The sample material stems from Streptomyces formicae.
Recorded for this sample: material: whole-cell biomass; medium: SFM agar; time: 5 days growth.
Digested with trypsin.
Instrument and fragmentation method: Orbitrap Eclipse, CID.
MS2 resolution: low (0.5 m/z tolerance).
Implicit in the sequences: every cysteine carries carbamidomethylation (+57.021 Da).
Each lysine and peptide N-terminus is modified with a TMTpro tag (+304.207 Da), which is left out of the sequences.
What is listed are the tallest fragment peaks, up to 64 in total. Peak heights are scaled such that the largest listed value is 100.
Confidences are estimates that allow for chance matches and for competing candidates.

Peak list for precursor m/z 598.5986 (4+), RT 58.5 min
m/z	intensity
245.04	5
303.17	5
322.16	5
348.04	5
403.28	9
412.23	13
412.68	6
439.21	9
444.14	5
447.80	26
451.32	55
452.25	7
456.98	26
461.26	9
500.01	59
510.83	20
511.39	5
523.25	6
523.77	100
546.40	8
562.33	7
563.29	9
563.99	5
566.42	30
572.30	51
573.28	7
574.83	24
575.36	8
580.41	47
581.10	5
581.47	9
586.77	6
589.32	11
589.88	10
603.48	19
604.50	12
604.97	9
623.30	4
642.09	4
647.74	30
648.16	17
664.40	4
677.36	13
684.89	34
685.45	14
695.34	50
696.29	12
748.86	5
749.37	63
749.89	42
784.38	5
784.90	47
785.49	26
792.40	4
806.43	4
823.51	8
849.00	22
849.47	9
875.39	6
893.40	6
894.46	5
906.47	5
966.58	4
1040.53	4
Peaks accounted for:
451.32: y1
580.41: y2
695.34: y3
823.51: y4
412.23: y4++
447.80: y5++
792.40: y11++
461.26: b3++
510.83: b4++
574.83: b5++
603.48: b6++
684.89: b7++
749.37: b8++
784.90: b9++
849.00: b10++
906.47: b11++
562.33: y2-H2O
563.29: y2-NH3
806.43: y4-NH3
677.36: y3-H2O or y9-H2O++
452.25: y1 isotope
696.29: y3 isotope
Peptide call: KAIVQGYEAQDEK
How sure: confident, 99%
Molecular formula: C88[13C]21H178N20[15N]6O32
Intensity explained: 45%
Backbone bonds with an ion: 11 of 12
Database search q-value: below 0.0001
Protein match: DNA-directed RNA polymerase subunit beta' (rpoC, A0A291QEE4)
Order not fixed by the main ion series: K1-A2